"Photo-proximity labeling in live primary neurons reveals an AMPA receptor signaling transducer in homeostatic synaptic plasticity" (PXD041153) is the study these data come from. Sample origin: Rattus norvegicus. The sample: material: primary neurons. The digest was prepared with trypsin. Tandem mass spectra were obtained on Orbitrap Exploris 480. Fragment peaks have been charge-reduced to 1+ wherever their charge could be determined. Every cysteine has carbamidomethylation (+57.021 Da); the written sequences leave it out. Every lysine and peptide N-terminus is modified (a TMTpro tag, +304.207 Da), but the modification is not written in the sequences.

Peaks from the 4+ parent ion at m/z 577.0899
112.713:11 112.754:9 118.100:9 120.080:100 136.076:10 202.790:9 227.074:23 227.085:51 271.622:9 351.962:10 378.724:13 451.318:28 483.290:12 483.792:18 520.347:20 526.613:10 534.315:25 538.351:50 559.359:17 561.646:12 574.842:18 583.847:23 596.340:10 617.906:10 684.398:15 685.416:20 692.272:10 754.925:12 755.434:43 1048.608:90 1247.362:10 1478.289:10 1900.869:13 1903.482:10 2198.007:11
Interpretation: ELHAPLTVVADGLFSK (confidence 90%)
Molecular formula: C94[13C]14H175N21[15N]4O29; Error: -1.5 ppm; Backbone bonds with an ion: 6 of 15; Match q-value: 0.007; From protein: Squalene monooxygenase (Sqle, P52020); Location: 274-289; Taxon: Rattus norvegicus; Observed mass: 2304.330 Da
Ion assignments: 120.080 -> imm(F) | 451.318 -> y(1) | 483.290 -> b(6)^2+ | 538.351 -> y(2) | 684.398 -> b(3) | 685.416 -> y(3) | 755.434 -> b(4) | 1048.608 -> b(7)-H2O